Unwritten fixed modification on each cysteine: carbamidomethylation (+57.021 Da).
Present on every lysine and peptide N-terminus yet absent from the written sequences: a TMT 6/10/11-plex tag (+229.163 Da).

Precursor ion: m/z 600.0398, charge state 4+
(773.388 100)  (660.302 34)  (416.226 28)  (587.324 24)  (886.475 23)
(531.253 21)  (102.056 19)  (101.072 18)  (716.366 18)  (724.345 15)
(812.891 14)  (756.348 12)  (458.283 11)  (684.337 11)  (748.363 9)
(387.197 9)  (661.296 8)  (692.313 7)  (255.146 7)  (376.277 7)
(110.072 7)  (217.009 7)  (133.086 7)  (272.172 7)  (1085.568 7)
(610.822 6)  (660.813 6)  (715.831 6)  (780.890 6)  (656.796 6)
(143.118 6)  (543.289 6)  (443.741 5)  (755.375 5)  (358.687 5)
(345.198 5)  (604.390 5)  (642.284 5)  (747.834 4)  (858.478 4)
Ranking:
1. DLEEGIQALM(ox)QELEDGSPR and a sodium ion in place of a proton (+21.982 Da), position not fixed by the fragments: 90%
Protein match: Somatotropin (Gh1, P01244)
Residues: 140-158
Neutral mass: 2396.130 Da
Annotation:
immonium Q	101.072
immonium E	102.056
y_2-NH3	255.146
y_2	272.172
b_1	345.198
y_7^2	387.197
y_4	416.226
b_2	458.283
y_5	531.253
b_3	587.324
y_6-H2O	642.284
y_11^2	656.796
y_6	660.302
y_12^2	692.313
b_4	716.366
y_13-CH4SO^2	724.345
y_13-NH3^2	747.834
b_5-H2O	755.375
y_13^2	756.348
b_5	773.388
y_14-CH4SO^2	780.890
y_14^2	812.891
a_6	858.478
b_6	886.475
b_8	1085.568

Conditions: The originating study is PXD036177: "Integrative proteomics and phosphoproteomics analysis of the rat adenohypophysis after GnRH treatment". The sample was prepared from Rattus norvegicus. The proteins underwent trypsin digestion. The instrument in this experiment was Q Exactive HF; ions were fragmented by HCD.